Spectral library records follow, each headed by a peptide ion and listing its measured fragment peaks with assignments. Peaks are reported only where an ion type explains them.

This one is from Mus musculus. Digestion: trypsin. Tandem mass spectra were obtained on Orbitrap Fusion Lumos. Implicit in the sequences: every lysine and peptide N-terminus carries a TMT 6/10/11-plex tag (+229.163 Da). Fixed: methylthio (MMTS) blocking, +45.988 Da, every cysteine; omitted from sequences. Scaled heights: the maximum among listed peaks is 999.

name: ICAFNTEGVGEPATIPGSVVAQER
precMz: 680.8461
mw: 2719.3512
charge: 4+
msms:
- {mz: 102.055, intensity: 64, label: "immonium E"}
- {mz: 120.081, intensity: 169, label: "immonium F"}
- {mz: 141.102, intensity: 61, label: "int PA-CO"}
- {mz: 155.081, intensity: 70, label: "int PG"}
- {mz: 169.097, intensity: 102, label: "int PA"}
- {mz: 175.119, intensity: 85, label: "y1"}
- {mz: 187.071, intensity: 65, label: "int EG"}
- {mz: 224.103, intensity: 45, label: "int PGS-H2O"}
- {mz: 230.170, intensity: 109, label: "whole tag"}
- {mz: 242.113, intensity: 71, label: "int PGS"}
- {mz: 252.134, intensity: 372, label: "y4 2+"}
- {mz: 270.145, intensity: 161, label: "int PAT"}
- {mz: 288.119, intensity: 35, label: "int TEG"}
- {mz: 341.182, intensity: 69, label: "int PGSV"}
- {mz: 343.254, intensity: 55, label: "b1"}
- {mz: 383.229, intensity: 34, label: "int PATI"}
- {mz: 432.220, intensity: 43, label: "y3"}
- {mz: 462.749, intensity: 34, label: "y9-H2O 2+"}
- {mz: 471.754, intensity: 193, label: "y9 2+"}
- {mz: 492.251, intensity: 51, label: "b2"}
- {mz: 503.258, intensity: 168, label: "y4"}
- {mz: 563.288, intensity: 260, label: "b3"}
- {mz: 602.326, intensity: 275, label: "y5"}
- {mz: 701.395, intensity: 54, label: "y6"}
- {mz: 710.357, intensity: 263, label: "b4"}
- {mz: 788.426, intensity: 97, label: "y7"}
- {mz: 824.400, intensity: 231, label: "b5"}
- {mz: 845.448, intensity: 229, label: "y8"}
- {mz: 907.438, intensity: 55, label: "b6-H2O"}
- {mz: 924.490, intensity: 36, label: "y9-H2O"}
- {mz: 925.451, intensity: 55, label: "b6"}
- {mz: 942.500, intensity: 999, label: "y9"}
- {mz: 1054.490, intensity: 84, label: "b7"}
- {mz: 1055.584, intensity: 44, label: "y10"}
- {mz: 1111.511, intensity: 174, label: "b8"}
- {mz: 1210.580, intensity: 34, label: "b9"}
- {mz: 1211.583, intensity: 38, label: "b9 iso1"}
- {mz: 1324.721, intensity: 39, label: "y13"}
- {mz: 1325.724, intensity: 49, label: "y13 iso1"}
- {mz: 1396.642, intensity: 67, label: "b11"}
- {mz: 1397.645, intensity: 95, label: "b11 iso1"}
How sure: 0.99

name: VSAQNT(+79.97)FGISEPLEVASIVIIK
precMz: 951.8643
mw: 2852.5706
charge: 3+
msms:
- {mz: 120.081, intensity: 224, label: "immonium F"}
- {mz: 183.113, intensity: 47, label: "int IS-H2O"}
- {mz: 183.149, intensity: 351, label: "int PL-CO"}
- {mz: 201.123, intensity: 112, label: "int IS"}
- {mz: 211.144, intensity: 310, label: "int PL"}
- {mz: 229.118, intensity: 63, label: "int EV"}
- {mz: 230.170, intensity: 408, label: "whole tag"}
- {mz: 243.134, intensity: 58, label: "int LE"}
- {mz: 301.243, intensity: 65, label: "a1"}
- {mz: 314.135, intensity: 102, label: "int SEP"}
- {mz: 329.239, intensity: 109, label: "b1"}
- {mz: 340.187, intensity: 694, label: "int EPL"}
- {mz: 376.276, intensity: 999, label: "y1"}
- {mz: 416.270, intensity: 62, label: "b2"}
- {mz: 439.255, intensity: 229, label: "int PLEV"}
- {mz: 487.308, intensity: 138, label: "b3"}
- {mz: 489.360, intensity: 860, label: "y2"}
- {mz: 510.292, intensity: 73, label: "int PLEVA"}
- {mz: 602.444, intensity: 761, label: "y3"}
- {mz: 615.367, intensity: 226, label: "b4"}
- {mz: 701.512, intensity: 895, label: "y4"}
- {mz: 729.410, intensity: 297, label: "b5"}
- {mz: 812.446, intensity: 369, label: "b6-H3PO4"}
- {mz: 814.596, intensity: 179, label: "y5"}
- {mz: 901.628, intensity: 284, label: "y6"}
- {mz: 959.514, intensity: 281, label: "b7-H3PO4"}
- {mz: 972.664, intensity: 219, label: "y7"}
- {mz: 1016.534, intensity: 147, label: "b8-H3PO4"}
- {mz: 1071.733, intensity: 91, label: "y8"}
- {mz: 1114.511, intensity: 242, label: "b8"}
- {mz: 1129.620, intensity: 190, label: "b9-H3PO4"}
- {mz: 1199.609, intensity: 57, label: "a9"}
- {mz: 1227.595, intensity: 220, label: "b9"}
- {mz: 1296.616, intensity: 83, label: "b10-H2O"}
- {mz: 1345.694, intensity: 225, label: "b11-H3PO4"}
- {mz: 1410.913, intensity: 52, label: "y11"}
- {mz: 1425.659, intensity: 109, label: "b11-H2O"}
- {mz: 1443.669, intensity: 186, label: "b11"}
How sure: 0.99

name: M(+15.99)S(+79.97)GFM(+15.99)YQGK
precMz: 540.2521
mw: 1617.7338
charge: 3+
msms:
- {mz: 120.081, intensity: 143, label: "immonium F"}
- {mz: 136.076, intensity: 347, label: "immonium Y"}
- {mz: 230.170, intensity: 155, label: "whole tag"}
- {mz: 272.668, intensity: 30, label: "y3-NH3 2+"}
- {mz: 292.129, intensity: 43, label: "int YQ"}
- {mz: 376.276, intensity: 145, label: "y1"}
- {mz: 433.297, intensity: 999, label: "y2"}
- {mz: 446.227, intensity: 47, label: "b2-H3PO4"}
- {mz: 503.248, intensity: 225, label: "b3-H3PO4"}
- {mz: 544.329, intensity: 254, label: "y3-NH3"}
- {mz: 561.356, intensity: 357, label: "y3"}
- {mz: 601.225, intensity: 62, label: "b3"}
- {mz: 650.317, intensity: 320, label: "b4-H3PO4"}
- {mz: 684.296, intensity: 77, label: "b4-CH4SO"}
- {mz: 707.393, intensity: 36, label: "y4-NH3"}
- {mz: 720.299, intensity: 90, label: "a4"}
- {mz: 724.419, intensity: 300, label: "y4"}
- {mz: 748.294, intensity: 418, label: "b4"}
- {mz: 797.352, intensity: 120, label: "b5-H3PO4"}
- {mz: 831.330, intensity: 93, label: "b5-CH4SO"}
- {mz: 895.329, intensity: 167, label: "b5"}
How sure: 0.99

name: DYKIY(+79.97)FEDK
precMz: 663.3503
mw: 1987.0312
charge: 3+
msms:
- {mz: 230.170, intensity: 999, label: "whole tag"}
- {mz: 345.197, intensity: 459, label: "b1"}
- {mz: 376.276, intensity: 793, label: "y1"}
- {mz: 433.263, intensity: 353, label: "b3 2+"}
- {mz: 480.266, intensity: 60, label: "a2"}
- {mz: 489.805, intensity: 284, label: "b4 2+"}
- {mz: 491.303, intensity: 199, label: "y2"}
- {mz: 508.261, intensity: 136, label: "b2"}
- {mz: 611.320, intensity: 183, label: "b5 2+"}
- {mz: 620.345, intensity: 141, label: "y3"}
- {mz: 630.692, intensity: 661, label: "parent-H3PO4 3+"}
- {mz: 657.348, intensity: 395, label: "parent-H2O 3+"}
- {mz: 684.853, intensity: 64, label: "b6 2+"}
- {mz: 740.896, intensity: 112, label: "y7 2+"}
- {mz: 749.375, intensity: 154, label: "b7 2+"}
- {mz: 767.411, intensity: 355, label: "y4"}
- {mz: 806.888, intensity: 471, label: "b8 2+"}
- {mz: 822.428, intensity: 304, label: "y8 2+"}
- {mz: 865.517, intensity: 50, label: "b3"}
- {mz: 1010.442, intensity: 193, label: "y5"}
- {mz: 1123.526, intensity: 112, label: "y6"}
How sure: 0.99

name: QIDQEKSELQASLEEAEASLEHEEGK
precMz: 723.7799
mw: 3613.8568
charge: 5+
msms:
- {mz: 102.055, intensity: 148, label: "immonium E"}
- {mz: 110.071, intensity: 122, label: "immonium H"}
- {mz: 173.128, intensity: 151, label: "int SL-CO"}
- {mz: 183.076, intensity: 77, label: "int EA-H2O"}
- {mz: 201.087, intensity: 160, label: "int EA"}
- {mz: 201.123, intensity: 84, label: "int SL"}
- {mz: 215.139, intensity: 69, label: "int EL-CO"}
- {mz: 230.170, intensity: 278, label: "whole tag"}
- {mz: 241.082, intensity: 84, label: "int EE-H2O"}
- {mz: 243.134, intensity: 155, label: "int EL"}
- {mz: 259.093, intensity: 83, label: "int EE"}
- {mz: 267.109, intensity: 106, label: "int EH"}
- {mz: 330.166, intensity: 74, label: "int SEL"}
- {mz: 358.229, intensity: 176, label: "b1"}
- {mz: 376.276, intensity: 139, label: "y1"}
- {mz: 414.725, intensity: 362, label: "y5 2+"}
- {mz: 433.297, intensity: 366, label: "y2"}
- {mz: 470.241, intensity: 82, label: "y6-H2O 2+"}
- {mz: 471.313, intensity: 132, label: "b2"}
- {mz: 479.246, intensity: 95, label: "y6 2+"}
- {mz: 535.788, intensity: 87, label: "y7 2+"}
- {mz: 562.340, intensity: 517, label: "y3"}
- {mz: 579.305, intensity: 276, label: "y8 2+"}
- {mz: 586.340, intensity: 341, label: "b3"}
- {mz: 600.853, intensity: 424, label: "b6 2+"}
- {mz: 614.823, intensity: 371, label: "y9 2+"}
- {mz: 635.364, intensity: 70, label: "b7-H2O 2+"}
- {mz: 644.369, intensity: 195, label: "b7 2+"}
- {mz: 670.339, intensity: 128, label: "y10-H2O 2+"}
- {mz: 679.345, intensity: 275, label: "y10 2+"}
- {mz: 691.383, intensity: 607, label: "y4"}
- {mz: 699.887, intensity: 106, label: "b8-H2O 2+"}
- {mz: 708.891, intensity: 999, label: "b8 2+"}
- {mz: 714.399, intensity: 75, label: "b4"}
- {mz: 714.863, intensity: 400, label: "y11 2+"}
- {mz: 765.433, intensity: 628, label: "b9 2+"}
- {mz: 770.379, intensity: 143, label: "y12-H2O 2+"}
- {mz: 779.385, intensity: 266, label: "y12 2+"}
- {mz: 828.442, intensity: 524, label: "y5"}
- {mz: 829.456, intensity: 454, label: "b10 2+"}
- {mz: 829.959, intensity: 673, label: "b10 2+ iso1"}
- {mz: 834.902, intensity: 119, label: "y13-H2O 2+"}
- {mz: 835.402, intensity: 140, label: "y13-H2O 2+ iso1"}
- {mz: 843.908, intensity: 236, label: "y13 2+"}
- {mz: 864.980, intensity: 180, label: "b11 2+"}
- {mz: 899.491, intensity: 311, label: "b12-H2O 2+"}
- {mz: 899.987, intensity: 705, label: "b12-NH3 2+"}
- {mz: 908.497, intensity: 214, label: "b12 2+"}
- {mz: 956.528, intensity: 105, label: "b13-NH3 2+"}
- {mz: 957.484, intensity: 250, label: "y6"}
- {mz: 1070.568, intensity: 77, label: "y7"}
- {mz: 1157.600, intensity: 104, label: "y8"}
How sure: 0.99